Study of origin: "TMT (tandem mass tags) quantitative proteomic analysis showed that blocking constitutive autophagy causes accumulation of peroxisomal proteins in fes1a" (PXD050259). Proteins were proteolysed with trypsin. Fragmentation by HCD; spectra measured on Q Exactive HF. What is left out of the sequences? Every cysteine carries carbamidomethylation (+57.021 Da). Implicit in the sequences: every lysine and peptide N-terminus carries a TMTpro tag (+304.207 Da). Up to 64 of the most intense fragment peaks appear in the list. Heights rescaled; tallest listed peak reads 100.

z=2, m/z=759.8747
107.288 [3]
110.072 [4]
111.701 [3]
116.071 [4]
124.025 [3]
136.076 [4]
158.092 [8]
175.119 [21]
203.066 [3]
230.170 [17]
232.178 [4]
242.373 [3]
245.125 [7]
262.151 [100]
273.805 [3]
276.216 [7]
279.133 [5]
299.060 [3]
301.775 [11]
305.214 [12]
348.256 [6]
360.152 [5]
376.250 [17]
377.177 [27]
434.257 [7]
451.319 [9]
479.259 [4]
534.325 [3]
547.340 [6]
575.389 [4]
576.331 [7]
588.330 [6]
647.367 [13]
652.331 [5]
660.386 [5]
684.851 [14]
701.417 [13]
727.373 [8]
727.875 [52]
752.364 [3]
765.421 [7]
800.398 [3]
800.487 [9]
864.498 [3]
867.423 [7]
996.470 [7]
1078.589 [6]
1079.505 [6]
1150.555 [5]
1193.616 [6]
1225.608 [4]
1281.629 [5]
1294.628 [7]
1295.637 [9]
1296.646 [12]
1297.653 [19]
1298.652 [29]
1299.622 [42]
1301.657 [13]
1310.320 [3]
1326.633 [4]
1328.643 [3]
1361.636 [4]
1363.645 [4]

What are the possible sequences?
  AM(+15.99)EIVYDDSR: 99%

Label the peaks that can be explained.
Y immonium 136.076
y(1)-NH3 158.092
y(1) 175.119
y(2)-NH3 245.125
y(2) 262.151
intact tag 305.214
a(1) 348.256
y(3)-NH3 360.152
b(1) 376.250
y(3) 377.177
b(3)-CH4SO 588.330
b(3) 652.331
b(4)-CH4SO 701.417
precursor-CH4SO++ 727.875
b(4) 765.421
b(5)-CH4SO 800.487
b(5) 864.498
y(7) 867.423
y(8) 996.470
y(9)-CH4SO 1079.505
b(9)-H2O 1326.633